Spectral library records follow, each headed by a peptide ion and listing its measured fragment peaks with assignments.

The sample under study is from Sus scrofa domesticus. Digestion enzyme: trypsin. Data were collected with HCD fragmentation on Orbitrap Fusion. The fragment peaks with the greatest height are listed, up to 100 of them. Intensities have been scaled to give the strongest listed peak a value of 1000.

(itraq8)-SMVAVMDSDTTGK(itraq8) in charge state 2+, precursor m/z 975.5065
```
mz 110.071; int 37
mz 138.055; int 34
mz 139.087; int 103
mz 141.094; int 139
mz 143.102; int 155
mz 145.100; int 59
mz 145.110; int 49
mz 147.110; int 134
mz 149.116; int 69
mz 157.097; int 61
mz 158.081; int 55
mz 159.104; int 83
mz 160.088; int 48
mz 161.111; int 69
mz 163.111; int 51
mz 170.101; int 37
mz 173.454; int 67
mz 173.473; int 85
mz 175.119; int 184
mz 188.111; int 30
mz 189.089; int 23
mz 201.179; int 172
mz 203.163; int 23
mz 203.184; int 263
mz 205.191; int 122
mz 219.192; int 95
mz 221.194; int 148
mz 223.201; int 57
mz 261.128; int 25
mz 271.176; int 46
mz 284.123; int 24
mz 288.203; int 106
mz 304.224; int 28
mz 305.208; int 130; ion whole tag
mz 355.163; int 91
mz 357.123; int 42
mz 361.117; int 23
mz 362.232; int 39
mz 374.230; int 54
mz 375.134; int 39
mz 376.285; int 32
mz 392.239; int 90; ion b1+
mz 401.288; int 44
mz 404.275; int 177
mz 433.266; int 184
mz 434.251; int 23
mz 446.170; int 105
mz 451.315; int 112; ion y1+
mz 462.167; int 32
mz 488.284; int 63
mz 495.289; int 39; ion a2+
mz 502.284; int 33
mz 503.348; int 29
mz 505.272; int 46; ion b2-H2O+
mz 508.334; int 69; ion y2+
mz 520.299; int 68
mz 523.282; int 116; ion b2+
mz 565.276; int 31
mz 575.212; int 96
mz 591.370; int 32; ion y3-H2O+
mz 594.353; int 38; ion a3+
mz 601.360; int 52
mz 609.380; int 33; ion y3+
mz 619.363; int 41
mz 622.349; int 155; ion b3+
mz 623.344; int 25
mz 632.396; int 23
mz 693.385; int 192; ion b4+
mz 710.434; int 53; ion y4+
mz 748.408; int 90
mz 791.457; int 25
mz 792.457; int 84; ion b5+
mz 834.431; int 35
mz 845.430; int 41
mz 846.403; int 25
mz 862.437; int 104
mz 863.436; int 1000
mz 888.458; int 26
mz 909.490; int 41
mz 910.495; int 71
mz 912.491; int 59; ion y6+
mz 923.487; int 25; ion b6+
mz 931.480; int 24
mz 938.420; int 23
mz 942.484; int 62
mz 942.998; int 47
mz 948.519; int 68
mz 957.499; int 40
mz 963.575; int 24
mz 967.494; int 25
mz 1027.514; int 22; ion y7+
mz 1038.529; int 46; ion b7+
mz 1070.538; int 23
mz 1158.556; int 23; ion y8+
mz 1257.634; int 26; ion y9+
mz 1328.666; int 31; ion y10+
mz 1414.703; int 36
mz 1415.700; int 41
mz 1416.722; int 32
mz 1646.765; int 24
```
Posterior probability: 99%

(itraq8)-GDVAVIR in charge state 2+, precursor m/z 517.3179
```
mz 110.072; int 292
mz 127.087; int 130
mz 129.103; int 112
mz 130.086; int 73
mz 133.043; int 96
mz 136.076; int 191
mz 139.087; int 281
mz 141.094; int 396
mz 143.102; int 373
mz 145.099; int 180
mz 145.110; int 105
mz 147.110; int 360
mz 149.117; int 199
mz 153.108; int 338
mz 155.081; int 73
mz 156.114; int 79
mz 157.097; int 252
mz 158.081; int 343
mz 158.093; int 163; ion y1-NH3+
mz 159.074; int 174
mz 159.104; int 439
mz 160.088; int 242
mz 161.111; int 204
mz 162.095; int 122
mz 163.111; int 179
mz 170.101; int 95
mz 173.470; int 66
mz 175.119; int 1000; ion y1+
mz 188.111; int 69
mz 200.128; int 257
mz 201.180; int 593
mz 203.184; int 666
mz 205.191; int 500
mz 219.191; int 339
mz 221.195; int 377
mz 223.201; int 272
mz 224.103; int 112
mz 230.159; int 95
mz 252.099; int 113
mz 258.145; int 156
mz 262.151; int 97
mz 269.125; int 188
mz 271.177; int 138; ion y2-NH3+
mz 288.204; int 396; ion y2+
mz 304.228; int 67
mz 305.207; int 401
mz 317.172; int 129
mz 320.159; int 130
mz 323.218; int 109
mz 362.229; int 196; ion b1+
mz 369.258; int 173; ion y3-H2O+
mz 374.229; int 77
mz 392.241; int 76
mz 398.179; int 79
mz 404.277; int 161
mz 418.293; int 265
mz 420.235; int 109
mz 431.193; int 91
mz 434.250; int 136
mz 436.232; int 179
mz 439.217; int 146
mz 451.314; int 854
mz 459.299; int 119
mz 461.300; int 67
mz 467.311; int 188
mz 477.254; int 202; ion b2+
mz 478.158; int 91
mz 478.245; int 105
mz 487.248; int 106
mz 489.332; int 97
mz 500.310; int 76
mz 506.284; int 210
mz 508.257; int 170
mz 508.756; int 244
mz 526.321; int 105
mz 550.387; int 158
mz 557.379; int 336; ion y5+
mz 576.327; int 205; ion b3+
mz 577.322; int 157
mz 598.298; int 106
mz 616.379; int 162
mz 647.362; int 258; ion b4+
mz 649.358; int 77
mz 651.433; int 106
mz 661.381; int 70
mz 673.321; int 73
mz 688.427; int 93
mz 728.431; int 81; ion b5-H2O+
mz 729.428; int 395
mz 731.414; int 276
mz 746.433; int 133; ion b5+
mz 815.429; int 74
mz 871.521; int 95
mz 877.425; int 100
mz 885.520; int 113
mz 887.522; int 200
mz 889.519; int 268
mz 890.543; int 97
mz 891.525; int 177
mz 892.546; int 68
```
Posterior probability: 95%

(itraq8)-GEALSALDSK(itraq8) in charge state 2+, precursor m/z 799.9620
```
mz 110.072; int 335
mz 136.076; int 233
mz 139.087; int 358
mz 141.093; int 469
mz 143.101; int 489
mz 145.099; int 165
mz 145.110; int 151
mz 147.110; int 463
mz 149.117; int 293
mz 157.097; int 258
mz 158.081; int 330
mz 159.104; int 346
mz 160.088; int 145
mz 161.111; int 194
mz 162.095; int 68
mz 163.111; int 146
mz 169.097; int 77
mz 170.101; int 186
mz 171.077; int 111
mz 172.108; int 78
mz 173.458; int 143
mz 175.120; int 226
mz 183.077; int 69
mz 188.110; int 72
mz 201.181; int 740
mz 203.184; int 1000
mz 205.191; int 543
mz 219.192; int 465
mz 221.195; int 552
mz 223.201; int 402
mz 253.080; int 631
mz 255.086; int 208
mz 256.130; int 68
mz 258.108; int 68
mz 304.223; int 89
mz 305.208; int 460; ion whole tag
mz 310.102; int 115
mz 316.693; int 68
mz 323.219; int 69
mz 330.690; int 428
mz 362.229; int 258; ion b1+
mz 369.257; int 80
mz 404.276; int 83
mz 412.225; int 447
mz 418.293; int 198
mz 420.236; int 137
mz 434.251; int 101
mz 439.143; int 104
mz 447.759; int 74
mz 451.314; int 623; ion y1+
mz 452.276; int 85
mz 461.756; int 454
mz 463.279; int 157; ion a2+
mz 491.272; int 479; ion b2+
mz 508.335; int 86
mz 510.182; int 76
mz 511.293; int 185
mz 523.314; int 253
mz 532.341; int 95
mz 533.320; int 82
mz 534.319; int 124; ion a3+
mz 538.346; int 464; ion y2+
mz 552.811; int 116
mz 562.310; int 474; ion b3+
mz 565.358; int 119
mz 567.203; int 73
mz 587.322; int 94
mz 632.384; int 74
mz 636.395; int 73
mz 647.400; int 106; ion a4+
mz 653.372; int 142; ion y3+
mz 660.375; int 336
mz 668.368; int 79
mz 669.362; int 113
mz 675.393; int 341; ion b4+
mz 678.406; int 392
mz 696.369; int 93
mz 697.358; int 92
mz 713.394; int 257
mz 734.425; int 70; ion a5+
mz 737.505; int 176
mz 744.417; int 118; ion b5-H2O+
mz 762.430; int 215; ion b5+
mz 805.459; int 69
mz 815.450; int 168; ion b6-H2O+
mz 823.432; int 128
mz 833.465; int 242; ion b6+
mz 837.496; int 86; ion y5+
mz 847.449; int 70
mz 922.507; int 130
mz 924.530; int 108; ion y6+
mz 946.534; int 164; ion b7+
mz 961.567; int 153
mz 984.542; int 67
mz 985.547; int 78
mz 1021.574; int 72
mz 1061.569; int 233; ion b8+
mz 1081.605; int 91
mz 1276.701; int 80
mz 1294.713; int 384
```
Posterior probability: 99%

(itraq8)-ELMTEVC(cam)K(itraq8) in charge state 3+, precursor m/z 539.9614
```
mz 110.072; int 31
mz 129.103; int 39
mz 130.050; int 24
mz 130.087; int 23
mz 133.043; int 151; ion Imm-C(cam)
mz 136.076; int 35
mz 139.087; int 57
mz 141.094; int 101
mz 143.102; int 95
mz 145.100; int 36
mz 145.110; int 41
mz 147.110; int 118
mz 149.117; int 55
mz 153.107; int 74
mz 157.097; int 27
mz 159.104; int 43
mz 161.111; int 30
mz 163.111; int 25
mz 170.045; int 19
mz 170.100; int 14
mz 173.460; int 16
mz 175.119; int 16
mz 183.113; int 48
mz 185.093; int 24
mz 188.110; int 18
mz 201.124; int 37
mz 201.180; int 162
mz 203.103; int 69
mz 203.184; int 219
mz 205.190; int 115
mz 211.108; int 31; ion int(EV-H2O)
mz 213.087; int 55
mz 213.115; int 31
mz 215.085; int 115; ion int(MT-H2O)
mz 215.119; int 29
mz 217.137; int 15
mz 219.191; int 129
mz 221.194; int 177
mz 223.201; int 97
mz 229.118; int 20; ion int(EV)
mz 231.098; int 130
mz 231.125; int 24
mz 233.096; int 21; ion int(MT)
mz 233.132; int 26
mz 260.106; int 15; ion int(VC(cam))
mz 290.117; int 38
mz 297.171; int 41
mz 297.664; int 16; ion y2-NH3++
mz 303.193; int 17
mz 305.207; int 132
mz 306.176; int 135; ion y2++
mz 316.133; int 17
mz 328.170; int 51
mz 344.127; int 19
mz 367.215; int 14
mz 374.130; int 15
mz 376.136; int 21
mz 381.210; int 59
mz 388.283; int 16
mz 389.150; int 21
mz 390.216; int 24
mz 391.156; int 41
mz 393.163; int 48
mz 406.254; int 66; ion a1+
mz 418.292; int 30
mz 431.734; int 42
mz 432.235; int 42
mz 433.249; int 55
mz 434.250; int 1000; ion b1+
mz 445.731; int 36
mz 450.313; int 24
mz 451.313; int 492; ion y1+
mz 501.330; int 24
mz 519.340; int 151; ion a2+
mz 529.325; int 42; ion b2-H2O+
mz 546.336; int 47
mz 547.335; int 795; ion b2+
mz 593.332; int 19; ion y2-H2O+
mz 594.320; int 38; ion y2-NH3+
mz 610.344; int 28
mz 611.344; int 556; ion y2+
mz 650.381; int 90; ion a3+
mz 677.377; int 24
mz 678.375; int 354; ion b3+
mz 710.414; int 136; ion y3+
mz 712.411; int 16
mz 735.400; int 53
mz 751.429; int 25; ion a4+
mz 760.419; int 16
mz 761.412; int 300; ion b4-H2O+
mz 779.422; int 133; ion b4+
mz 821.448; int 23; ion y4-H2O+
mz 839.454; int 30; ion y4+
mz 864.446; int 28
mz 880.471; int 65; ion a5+
mz 890.456; int 80; ion b5-H2O+
mz 907.462; int 15
mz 908.465; int 262; ion b5+
mz 940.504; int 21; ion y5+
mz 1007.526; int 16; ion b6+
```
Posterior probability: 99%